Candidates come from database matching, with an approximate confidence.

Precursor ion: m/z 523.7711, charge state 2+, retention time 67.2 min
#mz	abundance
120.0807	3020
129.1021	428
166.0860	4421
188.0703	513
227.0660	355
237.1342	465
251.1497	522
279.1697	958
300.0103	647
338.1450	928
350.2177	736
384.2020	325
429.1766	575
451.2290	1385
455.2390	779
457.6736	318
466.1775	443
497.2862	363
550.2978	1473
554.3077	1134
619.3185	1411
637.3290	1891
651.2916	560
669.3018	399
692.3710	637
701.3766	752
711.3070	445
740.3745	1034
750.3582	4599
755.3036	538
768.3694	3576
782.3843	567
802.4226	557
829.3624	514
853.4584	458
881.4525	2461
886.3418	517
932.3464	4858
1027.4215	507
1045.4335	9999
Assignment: AEHIVSMLF, probability 0.99
Error: +0.9 ppm
Intensity explained: 51%
Protein match: Ubiquitin carboxyl-terminal hydrolase 34 (USP34, Q70CQ2)
Location: 2581-2589
Measured neutral mass: 1045.528 Da
Order not shown by the fragments: A1-H3
Ions assigned: 120.08: imm F, 166.09: y1, 251.15: int HI, 279.17: y2, 338.15: b3, 350.22: int HIV, 451.23: b4, 550.30: b5, 619.32: b6-H2O, 637.33: b6, 740.37: a7, 750.36: b7-H2O, 768.37: b7, 853.46: a8, 881.45: b8

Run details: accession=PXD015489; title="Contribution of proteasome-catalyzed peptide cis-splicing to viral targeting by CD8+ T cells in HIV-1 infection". The sample was sourced from Homo sapiens. Sample conditions: strain: C8166; material: T cell line cells; treatment: uninfected; extract: HLA class I-bound peptides (W6/32 immunoprecipitation). Protease: none. Which instrument? Orbitrap Fusion Lumos.